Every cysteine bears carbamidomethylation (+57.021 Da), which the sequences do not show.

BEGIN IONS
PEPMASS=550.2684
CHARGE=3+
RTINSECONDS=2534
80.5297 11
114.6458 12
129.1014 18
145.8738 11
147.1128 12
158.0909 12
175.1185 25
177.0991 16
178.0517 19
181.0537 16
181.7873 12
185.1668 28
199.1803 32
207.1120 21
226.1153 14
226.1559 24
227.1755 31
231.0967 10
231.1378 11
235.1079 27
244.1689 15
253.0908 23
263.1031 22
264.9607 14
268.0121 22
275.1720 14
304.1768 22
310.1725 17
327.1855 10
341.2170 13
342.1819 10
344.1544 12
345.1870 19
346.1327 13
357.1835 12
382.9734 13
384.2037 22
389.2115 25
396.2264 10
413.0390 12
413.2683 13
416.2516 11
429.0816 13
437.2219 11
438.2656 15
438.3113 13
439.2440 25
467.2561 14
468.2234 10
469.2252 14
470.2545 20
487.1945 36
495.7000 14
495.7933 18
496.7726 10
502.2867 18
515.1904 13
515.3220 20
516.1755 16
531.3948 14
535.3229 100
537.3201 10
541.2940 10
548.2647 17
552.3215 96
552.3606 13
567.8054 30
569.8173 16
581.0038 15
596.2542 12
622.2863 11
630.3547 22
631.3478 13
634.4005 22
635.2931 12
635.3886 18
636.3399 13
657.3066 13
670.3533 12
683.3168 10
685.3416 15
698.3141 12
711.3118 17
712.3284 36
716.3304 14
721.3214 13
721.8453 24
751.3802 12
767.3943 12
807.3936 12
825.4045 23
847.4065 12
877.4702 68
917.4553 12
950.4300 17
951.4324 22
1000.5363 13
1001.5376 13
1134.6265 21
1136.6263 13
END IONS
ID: FDDHPVLKTEYER, high, 90%
Modifications: none
Calculated monoisotopic mass: 1647.7893 Da
Matched intensity: 16%
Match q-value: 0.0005
From protein: Pre-mRNA-splicing factor SPF27 (CHLRE_17g697350v5, A0A2K3CNP4)
Taxon: Chlamydomonas reinhardtii
Order taken from the database: P5-V6, K8-E12
Peak labels:
158.0909 → y1-NH3
175.1185 → y1
235.1079 → a2
263.1031 → b2
487.1945 → a4
515.1904 → b4
567.8054 → y9²⁺
636.3399 → y10²⁺
683.3168 → a6
685.3416 → y11-NH3²⁺
711.3118 → b6
751.3802 → y12²⁺
807.3936 → y6-H2O
825.4045 → y6
1134.6265 → y9

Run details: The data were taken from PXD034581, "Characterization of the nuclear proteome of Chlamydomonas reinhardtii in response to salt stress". Sample origin: Chlamydomonas reinhardtii. Nuclei isolated and nuclear proteins extracted (CelLytic PN kit); DTT reduction, iodoacetamide alkylation, trypsin digestion, C18 STAGE-tip desalting; nanoLC (Acquity, BEH130 C18, 85 min gradient) with CaptiveSpray on a Q-TOF maXis 3G, LC-MS/MS. Sample conditions: strain: CC-503 cw92 mt+; material: cells; extract: nuclear proteins; medium: TAP medium; time: 24 h. Digestion of the proteins employed trypsin. Acquisition instrument: maXis.